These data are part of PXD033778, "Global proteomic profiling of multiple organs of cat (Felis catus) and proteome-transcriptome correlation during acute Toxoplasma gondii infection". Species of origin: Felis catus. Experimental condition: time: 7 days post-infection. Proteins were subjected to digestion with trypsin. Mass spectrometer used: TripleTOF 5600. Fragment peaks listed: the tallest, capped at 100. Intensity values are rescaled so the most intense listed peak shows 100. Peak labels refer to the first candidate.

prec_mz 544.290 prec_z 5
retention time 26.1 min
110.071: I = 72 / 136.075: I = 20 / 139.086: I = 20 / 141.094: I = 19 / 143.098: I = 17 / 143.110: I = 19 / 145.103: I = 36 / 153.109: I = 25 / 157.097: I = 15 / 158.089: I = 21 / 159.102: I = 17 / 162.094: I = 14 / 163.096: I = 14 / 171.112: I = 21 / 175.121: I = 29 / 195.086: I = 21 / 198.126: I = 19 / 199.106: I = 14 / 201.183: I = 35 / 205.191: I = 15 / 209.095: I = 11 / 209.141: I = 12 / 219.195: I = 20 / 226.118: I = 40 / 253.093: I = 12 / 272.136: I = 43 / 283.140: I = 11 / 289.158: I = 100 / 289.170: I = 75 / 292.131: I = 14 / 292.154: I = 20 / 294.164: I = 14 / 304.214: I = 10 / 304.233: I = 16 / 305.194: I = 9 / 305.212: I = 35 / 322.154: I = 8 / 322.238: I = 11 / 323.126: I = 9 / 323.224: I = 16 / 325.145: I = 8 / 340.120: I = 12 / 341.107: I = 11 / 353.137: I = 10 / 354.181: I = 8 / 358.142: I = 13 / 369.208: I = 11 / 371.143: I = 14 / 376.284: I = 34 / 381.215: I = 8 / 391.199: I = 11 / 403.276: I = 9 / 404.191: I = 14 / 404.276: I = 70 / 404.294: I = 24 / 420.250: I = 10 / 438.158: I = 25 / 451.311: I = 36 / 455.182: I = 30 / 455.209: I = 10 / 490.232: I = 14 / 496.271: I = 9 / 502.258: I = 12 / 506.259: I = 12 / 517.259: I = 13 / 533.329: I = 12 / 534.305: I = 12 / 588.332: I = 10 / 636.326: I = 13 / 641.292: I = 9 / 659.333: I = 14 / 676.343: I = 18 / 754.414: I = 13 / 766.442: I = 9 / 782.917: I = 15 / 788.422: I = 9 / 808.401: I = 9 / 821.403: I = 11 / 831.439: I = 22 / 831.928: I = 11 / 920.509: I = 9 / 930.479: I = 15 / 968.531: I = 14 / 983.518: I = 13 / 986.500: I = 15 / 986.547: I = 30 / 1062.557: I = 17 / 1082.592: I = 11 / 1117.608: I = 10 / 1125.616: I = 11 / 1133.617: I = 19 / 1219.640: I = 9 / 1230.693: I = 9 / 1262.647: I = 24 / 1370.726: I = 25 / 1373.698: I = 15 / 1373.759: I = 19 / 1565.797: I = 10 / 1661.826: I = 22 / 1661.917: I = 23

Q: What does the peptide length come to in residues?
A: Residue count: 23.

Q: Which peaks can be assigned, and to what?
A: 175.121 y1, 289.158 y2, 404.191 y3, 788.422 y7, 636.326 y11(2+), 1370.726 y12, 754.414 y13(2+), 782.917 y14(2+), 831.439 y15(2+), 930.479 y17(2+), 404.276 b1, 272.136 y2-17, 968.531 y9-18, 1125.616 y10-17, 376.284 a1, 283.140 int. PQG, 110.071 imm. H, 305.212 cleaved tag

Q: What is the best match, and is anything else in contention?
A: (itraq8)-VPQGGDPTPGHVERPTSLALDNR (99%)

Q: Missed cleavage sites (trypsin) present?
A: Zero missed sites.

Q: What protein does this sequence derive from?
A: Myosin IXB (MYO9B, A0ABI8A481), residues 1236 to 1258.

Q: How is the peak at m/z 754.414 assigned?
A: Ion: y13(2+). m/z: 754.414. Corresponds to the last 13 residues (HVERPTSLALDNR), charge 2+.

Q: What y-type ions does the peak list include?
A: y1, y2, y3, y7, y11, y12, y13, y14, y15 and y17.